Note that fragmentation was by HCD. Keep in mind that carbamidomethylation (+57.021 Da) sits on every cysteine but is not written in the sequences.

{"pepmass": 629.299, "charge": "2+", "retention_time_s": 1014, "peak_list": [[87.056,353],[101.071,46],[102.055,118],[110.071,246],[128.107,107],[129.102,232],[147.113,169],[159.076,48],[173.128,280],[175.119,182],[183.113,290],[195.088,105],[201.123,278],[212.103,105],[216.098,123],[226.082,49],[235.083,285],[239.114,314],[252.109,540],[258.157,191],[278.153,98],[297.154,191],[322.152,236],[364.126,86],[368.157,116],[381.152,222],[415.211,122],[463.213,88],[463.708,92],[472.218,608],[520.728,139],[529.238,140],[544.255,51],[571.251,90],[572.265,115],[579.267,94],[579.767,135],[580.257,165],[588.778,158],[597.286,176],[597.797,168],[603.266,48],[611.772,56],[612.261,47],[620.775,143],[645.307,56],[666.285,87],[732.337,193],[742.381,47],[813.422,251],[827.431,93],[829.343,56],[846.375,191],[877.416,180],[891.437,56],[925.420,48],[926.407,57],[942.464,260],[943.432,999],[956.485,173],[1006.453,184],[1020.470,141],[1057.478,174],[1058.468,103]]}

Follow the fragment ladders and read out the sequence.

The neutral mass calculated from the precursor m/z 629.299 and charge 2+ is 1256.583 Da.

Reading the y ions from the C-terminus, with water plus a proton (19.018) as the start:
y1 147.113: +128.095 = K
y2 278.153: +131.040 = M
y3 415.211: +137.058 = H
y4 544.255: +129.044 = E
y5 645.307: +101.052 = T
y6 732.337: +87.030 = S
y7 846.375: +114.038 = N
y8 943.432: +97.057 = P
y9 1057.478: +114.046 = N
Final y -> MH+: 200.11 = a gap that fits L/I + S, or T + V (order open)

These steps get as far as [200.11]NPNSTEHMK, leaving the gaps open.

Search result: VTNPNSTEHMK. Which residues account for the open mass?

VT accounts for the 200.11 gap (calc. 200.116).
Calculated mass 1256.582 Da; observed 1256.583 Da.

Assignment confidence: 99%
Assigned peaks: 87.056 is immonium N | 102.055 is immonium E | 110.071 is immonium H | 129.102 is y1-18 | 147.113 is y1 | 173.128 is a2 | 183.113 is b2-18 | 201.123 is b2 | 212.103 is NP internal | 216.098 is TN internal | 278.153 is y2 | 297.154 is b3-18 | 368.157 is TEH internal | 415.211 is y3 | 463.213 is y8-18^2 | 463.708 is y8-17^2 | 472.218 is y8^2 | 520.728 is y9-17^2 | 529.238 is y9^2 | 544.255 is y4 | 571.251 is y10-17^2 | 579.767 is y10^2 | 620.775 is precursor-17^2 | 645.307 is y5 | 666.285 is PNSTEH internal | 732.337 is y6 | 829.343 is y7-17 | 846.375 is y7 | 925.420 is y8-18 | 926.407 is y8-17 | 943.432 is y8 | 1057.478 is y9